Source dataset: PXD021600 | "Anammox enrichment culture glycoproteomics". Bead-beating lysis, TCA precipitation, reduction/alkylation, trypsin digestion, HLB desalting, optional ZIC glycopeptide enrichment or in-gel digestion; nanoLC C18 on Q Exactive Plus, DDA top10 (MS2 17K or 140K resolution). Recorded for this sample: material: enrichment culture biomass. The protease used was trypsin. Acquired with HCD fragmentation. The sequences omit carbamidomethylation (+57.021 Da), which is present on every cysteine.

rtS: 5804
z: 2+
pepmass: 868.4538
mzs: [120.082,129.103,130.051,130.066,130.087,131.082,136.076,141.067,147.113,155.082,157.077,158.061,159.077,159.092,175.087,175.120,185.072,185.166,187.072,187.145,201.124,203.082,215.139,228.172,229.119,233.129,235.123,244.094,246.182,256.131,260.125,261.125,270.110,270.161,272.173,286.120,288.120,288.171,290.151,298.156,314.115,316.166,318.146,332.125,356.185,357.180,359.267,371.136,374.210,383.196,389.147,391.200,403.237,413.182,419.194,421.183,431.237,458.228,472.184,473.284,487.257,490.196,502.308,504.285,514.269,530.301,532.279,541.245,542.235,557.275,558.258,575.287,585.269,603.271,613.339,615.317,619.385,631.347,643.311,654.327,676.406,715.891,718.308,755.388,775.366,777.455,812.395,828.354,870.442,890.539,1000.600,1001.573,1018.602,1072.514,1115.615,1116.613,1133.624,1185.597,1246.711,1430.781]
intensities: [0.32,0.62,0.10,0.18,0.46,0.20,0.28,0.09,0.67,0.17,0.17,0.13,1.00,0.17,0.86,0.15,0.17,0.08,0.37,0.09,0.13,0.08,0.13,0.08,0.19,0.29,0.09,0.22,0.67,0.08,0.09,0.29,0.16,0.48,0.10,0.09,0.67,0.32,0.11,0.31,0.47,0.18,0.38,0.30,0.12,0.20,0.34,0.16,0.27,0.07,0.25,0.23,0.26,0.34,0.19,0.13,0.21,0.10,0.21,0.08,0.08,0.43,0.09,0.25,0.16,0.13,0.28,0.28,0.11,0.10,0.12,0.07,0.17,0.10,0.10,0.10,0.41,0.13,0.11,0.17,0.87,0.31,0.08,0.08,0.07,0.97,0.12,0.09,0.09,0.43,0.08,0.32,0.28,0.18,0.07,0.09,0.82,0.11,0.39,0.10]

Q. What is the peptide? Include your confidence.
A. TGEW[+15.9949]LDQLTGPYIVK
Certainty: fairly confident

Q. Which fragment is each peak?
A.
ion	m/z
y1-18	129.10
y1-17	130.09
a2	131.08
imm Y	136.08
b2-18	141.07
y1	147.11
int. GP	155.08
b2	159.08
imm W	159.09
int. GE	187.07
int. LT-28	187.15
int. LD-28	201.12
int. LT	215.14
y2-18	228.17
int. LD	229.12
int. PY-28	233.13
int. DQ	244.09
y2	246.18
int. TGP	256.13
a3	260.13
int. PY	261.13
b3-18	270.11
b3	288.12
int. W[+15.9949]L-28	288.17
int. EW[+15.9949]-18	314.12
int. W[+15.9949]L	316.17
int. GPY	318.15
int. EW[+15.9949]	332.13
int. LDQ	357.18
y3	359.27
int. GEW[+15.9949]-18	371.14
int. PYI	374.21
int. GEW[+15.9949]	389.15
int. TGPY	419.19
int. DQLT	458.23
b4-18	472.18
b4	490.20
b5-18	585.27
y5	619.39
y6	676.41
y12-18^2	715.89
b6	718.31
y7	777.46
b7-18	828.35
y8	890.54
y9-17	1001.57
y9	1018.60
y10-18	1115.62
y10-18 M+1	1116.61
y10	1133.62
y11	1246.71
y12-18	1430.78